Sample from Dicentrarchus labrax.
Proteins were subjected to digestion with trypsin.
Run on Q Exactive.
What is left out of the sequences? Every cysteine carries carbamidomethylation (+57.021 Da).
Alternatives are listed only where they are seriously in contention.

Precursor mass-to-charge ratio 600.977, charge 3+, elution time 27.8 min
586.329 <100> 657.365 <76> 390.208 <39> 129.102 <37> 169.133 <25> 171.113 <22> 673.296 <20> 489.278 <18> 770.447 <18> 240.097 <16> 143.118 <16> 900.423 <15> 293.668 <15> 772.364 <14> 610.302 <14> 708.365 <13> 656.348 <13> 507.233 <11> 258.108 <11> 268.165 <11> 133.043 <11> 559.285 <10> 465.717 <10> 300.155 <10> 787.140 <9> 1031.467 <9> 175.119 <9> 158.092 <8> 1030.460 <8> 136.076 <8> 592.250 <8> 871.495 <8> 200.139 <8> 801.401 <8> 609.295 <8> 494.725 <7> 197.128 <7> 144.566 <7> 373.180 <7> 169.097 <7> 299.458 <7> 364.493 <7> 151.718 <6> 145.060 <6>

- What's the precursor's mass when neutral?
  The neutral mass is 1799.909 Da, from (m/z − 1.00728) × 3.

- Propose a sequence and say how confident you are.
  KYNIHCNTIAPVAGSR
Certainty: 0.99

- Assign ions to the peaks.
  - 133.043: imm(C(cam))
- 136.076: imm(Y)
- 143.118: internal-VA-CO
- 145.060: internal-GS
- 158.092: y1-NH3
- 169.097: internal-AP
- 169.133: internal-PV-CO
- 171.113: internal-VA
- 175.119: y1
- 197.128: internal-PV
- 268.165: internal-APV
- 293.668: y6^2+
- 373.180: y4-NH3
- 390.208: y4
- 465.717: b7^2+
- 489.278: y5
- 507.233: b8-H2O^2+
- 586.329: y6
- 656.348: b5
- 657.365: y7
- 770.447: y8
- 871.495: y9
- 1031.467: b8

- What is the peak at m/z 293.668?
  At m/z 293.668 the ion is y6^2+, which denotes the last 6 residues (PVAGSR), charge 2+.

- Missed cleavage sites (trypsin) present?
  Yes, 1: after K1.